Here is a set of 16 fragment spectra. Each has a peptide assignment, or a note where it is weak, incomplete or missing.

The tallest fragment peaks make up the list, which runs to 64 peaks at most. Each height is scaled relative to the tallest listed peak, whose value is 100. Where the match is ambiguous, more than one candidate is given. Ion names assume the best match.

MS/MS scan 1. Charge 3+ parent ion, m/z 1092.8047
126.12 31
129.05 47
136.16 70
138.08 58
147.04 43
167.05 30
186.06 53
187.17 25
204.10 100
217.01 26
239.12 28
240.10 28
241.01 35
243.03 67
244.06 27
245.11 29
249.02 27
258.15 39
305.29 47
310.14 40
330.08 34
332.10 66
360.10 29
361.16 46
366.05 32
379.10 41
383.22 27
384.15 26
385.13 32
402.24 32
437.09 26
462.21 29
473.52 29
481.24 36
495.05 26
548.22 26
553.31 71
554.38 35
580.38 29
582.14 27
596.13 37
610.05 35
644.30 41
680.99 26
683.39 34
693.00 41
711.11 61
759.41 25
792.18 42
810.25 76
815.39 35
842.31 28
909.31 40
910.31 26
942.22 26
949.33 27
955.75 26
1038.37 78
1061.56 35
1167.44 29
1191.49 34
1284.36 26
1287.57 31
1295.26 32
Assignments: nothing assigned
Leading candidate: no reliable match
Neutral mass: 3275.392 Da

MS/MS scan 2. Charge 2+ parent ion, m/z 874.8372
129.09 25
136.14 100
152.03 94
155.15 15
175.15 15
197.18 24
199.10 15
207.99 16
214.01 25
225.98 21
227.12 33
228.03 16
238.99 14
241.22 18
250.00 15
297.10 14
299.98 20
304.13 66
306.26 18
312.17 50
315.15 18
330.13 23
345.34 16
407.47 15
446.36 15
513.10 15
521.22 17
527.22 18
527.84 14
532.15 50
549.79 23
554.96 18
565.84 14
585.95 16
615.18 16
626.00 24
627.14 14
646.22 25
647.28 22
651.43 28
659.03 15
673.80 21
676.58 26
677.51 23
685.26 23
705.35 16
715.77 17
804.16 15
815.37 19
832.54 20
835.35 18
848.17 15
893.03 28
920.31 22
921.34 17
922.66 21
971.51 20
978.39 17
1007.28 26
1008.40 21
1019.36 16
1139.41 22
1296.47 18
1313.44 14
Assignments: nothing assigned
Leading candidate: none found
Neutral mass: 1747.660 Da

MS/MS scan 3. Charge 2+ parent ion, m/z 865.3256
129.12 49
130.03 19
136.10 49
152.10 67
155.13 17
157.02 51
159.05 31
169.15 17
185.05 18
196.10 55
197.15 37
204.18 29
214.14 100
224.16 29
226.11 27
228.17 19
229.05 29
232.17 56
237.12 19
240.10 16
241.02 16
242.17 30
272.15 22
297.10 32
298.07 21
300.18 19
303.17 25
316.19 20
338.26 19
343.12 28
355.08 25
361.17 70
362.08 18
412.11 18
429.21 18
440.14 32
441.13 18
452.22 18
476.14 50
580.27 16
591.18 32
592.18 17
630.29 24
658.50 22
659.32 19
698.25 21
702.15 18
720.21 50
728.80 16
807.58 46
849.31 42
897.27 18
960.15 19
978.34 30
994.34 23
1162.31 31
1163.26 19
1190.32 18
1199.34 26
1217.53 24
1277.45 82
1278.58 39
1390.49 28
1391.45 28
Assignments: 214.14 a2 or y2-H2O, 1277.45 y11-H3PO4, 361.17 y3, 232.17 y2, 157.02 y1-H2O, 720.21 y6, 476.14 y4, 849.31 y7, 1278.58 y11-H3PO4 13C, 591.18 y5, 1162.31 y10-H3PO4, 978.34 y8, 242.17 b2, 224.16 b2-H2O, 1391.45 y12-H3PO4 13C, 343.12 y3-H2O, 1390.49 y12-H3PO4, 355.08 b3, 1163.26 y10-H3PO4 13C, 338.26 b3-NH3, 702.15 y6-H2O, 452.22 b4-H2O, 362.08 y3 13C
Leading candidate: QLLDS(ph)DEEEDDEGR
Assignment confidence: 99%
Matched intensity: 46%; Protein match: Protein timeless homolog (Timeless, Q9R1X4); Neutral mass: 1728.637 Da

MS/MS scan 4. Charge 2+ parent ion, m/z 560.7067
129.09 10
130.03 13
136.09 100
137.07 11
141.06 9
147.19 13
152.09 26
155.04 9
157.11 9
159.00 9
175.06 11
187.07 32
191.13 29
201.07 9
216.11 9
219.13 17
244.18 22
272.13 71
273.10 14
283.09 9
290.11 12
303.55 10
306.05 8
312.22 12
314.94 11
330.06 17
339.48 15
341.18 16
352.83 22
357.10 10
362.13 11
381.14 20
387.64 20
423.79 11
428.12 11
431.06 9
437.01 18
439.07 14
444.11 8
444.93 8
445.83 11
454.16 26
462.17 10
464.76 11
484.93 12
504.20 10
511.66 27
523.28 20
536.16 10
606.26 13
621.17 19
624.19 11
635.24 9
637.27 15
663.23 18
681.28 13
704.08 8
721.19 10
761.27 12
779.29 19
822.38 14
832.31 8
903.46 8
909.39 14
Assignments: 272.13 y2, 511.66 precursor-H3PO4 2+, 454.16 y4-H3PO4, 244.18 b3, 779.29 y7-H3PO4, 621.17 y5-H3PO4, 341.18 y3-H3PO4, 439.07 y3, 175.06 y1, 216.11 a3, 157.11 y1-H2O, 283.09 b4-H2O
Leading candidate: GGEGTS(ph)LS(ph)PR
Assignment confidence: 85%
Not ruled out: GGEGT(ph)SLS(ph)PR 10%
Matched intensity: 25%; Protein match: Rho guanine nucleotide exchange factor 40 (Arhgef40, Q3UPH7); Neutral mass: 1119.399 Da

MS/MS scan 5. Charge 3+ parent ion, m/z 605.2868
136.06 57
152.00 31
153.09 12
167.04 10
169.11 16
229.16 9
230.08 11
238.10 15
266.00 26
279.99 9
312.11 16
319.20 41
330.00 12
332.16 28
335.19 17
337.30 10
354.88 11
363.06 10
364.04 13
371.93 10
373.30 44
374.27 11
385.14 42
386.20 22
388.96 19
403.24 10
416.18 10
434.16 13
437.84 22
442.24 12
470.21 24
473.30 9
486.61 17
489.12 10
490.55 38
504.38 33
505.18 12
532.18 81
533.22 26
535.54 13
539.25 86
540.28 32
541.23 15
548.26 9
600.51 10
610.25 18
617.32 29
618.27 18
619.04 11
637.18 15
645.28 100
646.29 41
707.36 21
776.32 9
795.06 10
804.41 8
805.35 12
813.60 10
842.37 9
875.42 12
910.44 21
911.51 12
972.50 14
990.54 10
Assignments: nothing assigned
Leading candidate: no confident match
Neutral mass: 1812.839 Da

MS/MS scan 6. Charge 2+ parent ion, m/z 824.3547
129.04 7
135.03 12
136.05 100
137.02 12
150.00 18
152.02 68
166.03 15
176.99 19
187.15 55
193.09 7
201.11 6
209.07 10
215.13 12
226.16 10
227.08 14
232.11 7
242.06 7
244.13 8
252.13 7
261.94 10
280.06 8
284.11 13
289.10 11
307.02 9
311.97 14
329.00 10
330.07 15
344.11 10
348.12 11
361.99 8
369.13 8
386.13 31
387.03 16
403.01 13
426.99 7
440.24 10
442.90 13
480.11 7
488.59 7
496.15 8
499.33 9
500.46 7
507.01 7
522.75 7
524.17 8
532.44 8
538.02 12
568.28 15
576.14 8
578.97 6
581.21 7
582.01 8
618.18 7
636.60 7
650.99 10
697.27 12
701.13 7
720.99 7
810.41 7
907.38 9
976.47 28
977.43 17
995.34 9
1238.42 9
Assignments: 187.15 a2, 386.13 y4, 568.28 y6-H3PO4, 284.11 b3-H2O, 697.27 y7-H3PO4, 215.13 b2, 538.02 b5-H2O or y10-H2O 2+, 289.10 y3, 995.34 y9, 499.33 y5, 369.13 y4-NH3, 810.41 y8-H3PO4, 581.21 y11-H3PO4 2+, 232.11 y2
Leading candidate: TISSS(ph)PSIES(ph)LPGGR
Assignment confidence: 60%
Not ruled out: TISSSPS(ph)IES(ph)LPGGR 15%; TIS(ph)SSPSIES(ph)LPGGR 10%; TISS(ph)SPSIES(ph)LPGGR 5%
Protein match: TBC1 domain family member 5 (Tbc1d5, Q80XQ2); Neutral mass: 1646.695 Da

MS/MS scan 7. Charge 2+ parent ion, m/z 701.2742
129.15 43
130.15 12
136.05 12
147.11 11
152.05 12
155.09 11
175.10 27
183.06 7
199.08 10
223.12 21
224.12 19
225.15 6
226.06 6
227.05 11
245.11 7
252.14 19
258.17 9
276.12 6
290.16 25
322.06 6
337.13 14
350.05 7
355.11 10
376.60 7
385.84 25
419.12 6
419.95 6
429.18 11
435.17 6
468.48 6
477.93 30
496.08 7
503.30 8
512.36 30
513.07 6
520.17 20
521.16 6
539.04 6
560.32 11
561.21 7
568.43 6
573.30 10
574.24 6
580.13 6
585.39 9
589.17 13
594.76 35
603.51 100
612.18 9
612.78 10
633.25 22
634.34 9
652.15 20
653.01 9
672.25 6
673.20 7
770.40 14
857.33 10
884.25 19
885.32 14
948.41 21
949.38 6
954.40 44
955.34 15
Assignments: 954.40 y8, 512.36 y9-H3PO4 2+, 477.93 y8 2+, 175.10 y1, 385.84 y6 2+, 290.16 y2, 633.25 y5, 520.17 y4, 955.34 y8 13C, 770.40 y6, 429.18 y7 2+, 857.33 y7, 634.34 y5 13C, 183.06 b2-H3PO4, 350.05 b3-H3PO4, 419.12 y3, 521.16 y4 13C
Leading candidate: S(ph)LS(ph)PSHLTEDR
Assignment confidence: 99%
Matched intensity: 33%; Protein match: Zinc finger CCCH domain-containing protein 13 (Zc3h13, E9Q784); Neutral mass: 1400.534 Da

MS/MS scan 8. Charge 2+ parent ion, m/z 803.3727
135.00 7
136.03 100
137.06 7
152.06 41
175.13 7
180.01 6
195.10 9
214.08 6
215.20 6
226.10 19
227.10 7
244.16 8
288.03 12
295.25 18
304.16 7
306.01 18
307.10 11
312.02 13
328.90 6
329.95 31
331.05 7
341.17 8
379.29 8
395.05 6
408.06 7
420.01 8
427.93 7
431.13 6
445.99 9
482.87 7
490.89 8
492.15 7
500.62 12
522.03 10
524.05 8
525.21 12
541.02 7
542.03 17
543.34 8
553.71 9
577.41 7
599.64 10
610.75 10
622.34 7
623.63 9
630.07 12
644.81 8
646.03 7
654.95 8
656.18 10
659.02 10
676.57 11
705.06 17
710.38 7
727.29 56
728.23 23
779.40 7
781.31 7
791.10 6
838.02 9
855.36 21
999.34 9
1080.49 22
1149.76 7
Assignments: 727.29 y6, 728.23 y6 13C, 1080.49 y9, 855.36 y7, 525.21 b6-H3PO4, 341.17 b4-H2O, 492.15 y8 2+, 781.31 b8-H3PO4, 175.13 y1, 710.38 y6-NH3, 431.13 y3
Leading candidate: SATVS(ph)PQQPQAQQR
Assignment confidence: 60%
Not ruled out: S(ph)ATVSPQQPQAQQR 35%
Protein match: Sorbin and SH3 domain-containing protein 1 (Sorbs1, Q62417); Neutral mass: 1604.731 Da

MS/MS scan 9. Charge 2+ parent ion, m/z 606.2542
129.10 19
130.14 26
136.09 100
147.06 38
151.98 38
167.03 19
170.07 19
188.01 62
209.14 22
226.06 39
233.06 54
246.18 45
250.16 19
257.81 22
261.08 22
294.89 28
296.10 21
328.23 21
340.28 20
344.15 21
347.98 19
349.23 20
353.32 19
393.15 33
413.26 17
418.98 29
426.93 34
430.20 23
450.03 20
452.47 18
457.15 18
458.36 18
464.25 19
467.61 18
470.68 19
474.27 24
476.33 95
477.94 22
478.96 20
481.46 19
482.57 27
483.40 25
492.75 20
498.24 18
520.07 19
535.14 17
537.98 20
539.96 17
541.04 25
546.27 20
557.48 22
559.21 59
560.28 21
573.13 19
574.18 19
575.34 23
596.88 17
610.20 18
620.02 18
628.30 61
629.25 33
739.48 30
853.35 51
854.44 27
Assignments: 476.33 y8 2+, 628.30 y6-H3PO4, 559.21 y5, 233.06 a2, 853.35 y8-H3PO4, 246.18 y2, 147.06 y1, 629.25 y6-H3PO4 13C, 557.48 precursor-H3PO4 2+, 261.08 b2, 560.28 y5 13C, 129.10 y1-H2O
Leading candidate: MEPQS(ph)PSEVK
Assignment confidence: 95%
Matched intensity: 29%; Protein match: Histone-lysine N-methyltransferase MECOM (Mecom, P14404); Neutral mass: 1210.494 Da

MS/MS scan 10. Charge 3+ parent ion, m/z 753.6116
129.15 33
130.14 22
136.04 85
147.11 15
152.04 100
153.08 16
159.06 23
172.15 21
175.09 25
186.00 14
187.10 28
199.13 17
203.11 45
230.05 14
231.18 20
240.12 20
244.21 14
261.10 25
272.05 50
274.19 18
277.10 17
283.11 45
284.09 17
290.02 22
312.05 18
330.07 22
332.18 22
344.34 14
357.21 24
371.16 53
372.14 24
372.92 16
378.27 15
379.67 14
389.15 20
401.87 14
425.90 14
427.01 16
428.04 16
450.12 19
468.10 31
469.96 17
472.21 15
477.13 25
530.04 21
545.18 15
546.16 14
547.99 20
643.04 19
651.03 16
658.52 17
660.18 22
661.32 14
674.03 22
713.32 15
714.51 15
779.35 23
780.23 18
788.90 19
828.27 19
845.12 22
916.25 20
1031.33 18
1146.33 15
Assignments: nothing assigned
Leading candidate: no peptide assigned
Neutral mass: 2257.813 Da

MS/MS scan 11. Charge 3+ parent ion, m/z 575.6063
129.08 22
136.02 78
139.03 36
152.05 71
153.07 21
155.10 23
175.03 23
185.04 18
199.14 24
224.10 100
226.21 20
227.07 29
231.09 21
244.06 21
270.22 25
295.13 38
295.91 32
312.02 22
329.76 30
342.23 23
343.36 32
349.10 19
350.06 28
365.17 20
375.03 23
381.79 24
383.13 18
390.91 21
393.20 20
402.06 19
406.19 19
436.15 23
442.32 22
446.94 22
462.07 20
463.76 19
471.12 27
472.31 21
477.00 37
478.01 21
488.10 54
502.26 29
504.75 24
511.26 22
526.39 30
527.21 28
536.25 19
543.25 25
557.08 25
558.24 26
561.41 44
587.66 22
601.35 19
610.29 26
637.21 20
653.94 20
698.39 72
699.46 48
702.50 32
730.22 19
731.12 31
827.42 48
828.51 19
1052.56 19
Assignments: 224.10 b3-H3PO4, 698.39 y6, 488.10 y4 or b5-H2O, 827.42 y7, 561.41 y10-H3PO4 2+, 702.50 y12 2+, 731.12 y13 2+, 610.29 y10 2+ or b11-H2O 2+, 543.25 precursor-H3PO4 3+, 375.03 y3, 175.03 y1, 244.06 y2-H2O, 653.94 y11 2+, 601.35 y5, 828.51 y7 13C, 1052.56 y9
Leading candidate: S(ph)PGPSS(ph)PKEPLLLSR
Assignment confidence: 95%
Matched intensity: 31%; Protein match: LIM domain kinase 2 (Limk2, O54785); Neutral mass: 1723.797 Da

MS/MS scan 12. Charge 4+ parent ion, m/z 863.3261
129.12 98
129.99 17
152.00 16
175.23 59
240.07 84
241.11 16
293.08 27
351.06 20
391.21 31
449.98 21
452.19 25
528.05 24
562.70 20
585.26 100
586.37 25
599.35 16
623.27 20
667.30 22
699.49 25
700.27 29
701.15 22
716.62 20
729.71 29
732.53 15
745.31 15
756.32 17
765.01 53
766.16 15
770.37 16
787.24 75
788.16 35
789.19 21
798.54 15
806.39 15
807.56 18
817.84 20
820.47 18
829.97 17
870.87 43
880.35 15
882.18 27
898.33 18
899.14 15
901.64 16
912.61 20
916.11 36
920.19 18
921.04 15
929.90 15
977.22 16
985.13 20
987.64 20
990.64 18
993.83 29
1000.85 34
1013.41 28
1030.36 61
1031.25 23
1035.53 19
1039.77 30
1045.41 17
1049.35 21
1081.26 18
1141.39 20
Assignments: nothing assigned
Leading candidate: none found
Neutral mass: 3449.275 Da

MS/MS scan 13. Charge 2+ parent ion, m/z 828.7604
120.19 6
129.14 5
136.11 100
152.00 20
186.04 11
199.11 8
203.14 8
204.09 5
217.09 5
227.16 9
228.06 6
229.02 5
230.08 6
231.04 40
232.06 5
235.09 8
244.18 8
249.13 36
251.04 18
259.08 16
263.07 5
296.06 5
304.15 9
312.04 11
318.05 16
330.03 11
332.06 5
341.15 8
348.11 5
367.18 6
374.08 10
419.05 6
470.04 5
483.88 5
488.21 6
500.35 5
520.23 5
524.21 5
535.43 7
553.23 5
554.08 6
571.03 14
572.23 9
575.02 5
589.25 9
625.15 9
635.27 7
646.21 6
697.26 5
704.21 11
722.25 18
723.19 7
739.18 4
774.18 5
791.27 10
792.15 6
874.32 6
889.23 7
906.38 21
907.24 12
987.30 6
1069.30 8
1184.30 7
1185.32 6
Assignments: 136.11 imm Y, 249.13 a2, 906.38 a7, 722.25 y7-H3PO4, 259.08 b2-H2O, 318.05 y3-H3PO4, 374.08 b3-H2O, 625.15 y6-H3PO4, 203.14 y2-H3PO4, 889.23 y8-H3PO4, 987.30 y8, 120.19 imm F, 488.21 y5-H3PO4, 739.18 b6-H3PO4
Leading candidate: EFDYDS(ph)PHGLDS(ph)D
Assignment confidence: 98%
Matched intensity: 40%; Protein match: Probable RNA polymerase II nuclear localization protein SLC7A6OS (Slc7a6os, Q7TPE5); Neutral mass: 1655.506 Da

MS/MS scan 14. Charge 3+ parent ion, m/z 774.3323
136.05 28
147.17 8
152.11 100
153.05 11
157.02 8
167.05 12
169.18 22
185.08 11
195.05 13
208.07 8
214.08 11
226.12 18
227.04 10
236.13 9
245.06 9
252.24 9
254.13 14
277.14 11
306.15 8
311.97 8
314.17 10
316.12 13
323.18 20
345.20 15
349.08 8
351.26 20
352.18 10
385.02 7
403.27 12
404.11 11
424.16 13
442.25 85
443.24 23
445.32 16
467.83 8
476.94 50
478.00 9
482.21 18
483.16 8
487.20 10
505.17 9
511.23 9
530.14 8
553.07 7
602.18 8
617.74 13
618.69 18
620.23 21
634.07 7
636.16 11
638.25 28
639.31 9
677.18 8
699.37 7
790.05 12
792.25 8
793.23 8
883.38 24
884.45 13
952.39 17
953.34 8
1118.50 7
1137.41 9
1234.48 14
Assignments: nothing assigned
Leading candidate: none found
Neutral mass: 2319.975 Da

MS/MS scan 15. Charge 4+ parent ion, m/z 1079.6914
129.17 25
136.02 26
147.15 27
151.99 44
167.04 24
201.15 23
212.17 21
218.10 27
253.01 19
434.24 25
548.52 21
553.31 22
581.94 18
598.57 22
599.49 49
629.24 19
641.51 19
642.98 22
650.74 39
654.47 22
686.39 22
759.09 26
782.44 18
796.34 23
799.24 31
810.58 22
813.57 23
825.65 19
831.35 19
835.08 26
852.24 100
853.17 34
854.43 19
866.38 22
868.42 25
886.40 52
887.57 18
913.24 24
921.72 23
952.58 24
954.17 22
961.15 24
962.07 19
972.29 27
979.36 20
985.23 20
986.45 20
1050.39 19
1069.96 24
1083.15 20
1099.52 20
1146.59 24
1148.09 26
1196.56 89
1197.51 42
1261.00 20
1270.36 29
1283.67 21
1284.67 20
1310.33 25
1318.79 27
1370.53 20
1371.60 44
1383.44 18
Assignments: nothing assigned
Leading candidate: no confident match
Neutral mass: 4314.736 Da

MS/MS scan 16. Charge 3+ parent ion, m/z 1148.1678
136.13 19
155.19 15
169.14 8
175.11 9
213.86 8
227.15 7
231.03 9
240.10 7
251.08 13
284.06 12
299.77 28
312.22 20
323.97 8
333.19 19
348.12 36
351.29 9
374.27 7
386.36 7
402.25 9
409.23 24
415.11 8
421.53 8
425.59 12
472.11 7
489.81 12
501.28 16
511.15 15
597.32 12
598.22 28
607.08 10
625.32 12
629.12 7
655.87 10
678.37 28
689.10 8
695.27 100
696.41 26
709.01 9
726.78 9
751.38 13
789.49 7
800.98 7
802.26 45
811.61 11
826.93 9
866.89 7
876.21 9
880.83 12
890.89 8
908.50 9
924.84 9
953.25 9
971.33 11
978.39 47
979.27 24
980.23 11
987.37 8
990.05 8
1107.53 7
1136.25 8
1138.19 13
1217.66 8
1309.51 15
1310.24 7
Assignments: nothing assigned
Leading candidate: none found
Neutral mass: 3441.482 Da

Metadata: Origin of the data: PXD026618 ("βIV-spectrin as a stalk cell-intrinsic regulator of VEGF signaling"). The sample comes from Mus musculus. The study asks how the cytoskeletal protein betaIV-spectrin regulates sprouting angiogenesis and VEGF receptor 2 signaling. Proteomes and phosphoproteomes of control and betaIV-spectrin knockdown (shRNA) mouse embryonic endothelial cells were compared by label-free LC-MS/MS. Cell lysates in-gel digested with trypsin or in-solution digested with sequential TiO2/Fe-NTA phosphopeptide enrichment (n=3 per group); nanoLC-ESI-MS/MS positive mode on Orbitrap Fusion Lumos; Mascot/Scaffold search, Progenesis label-free quantification. Mass spectrometer used: Orbitrap Fusion Lumos. MS2 resolution: low (0.5 m/z tolerance).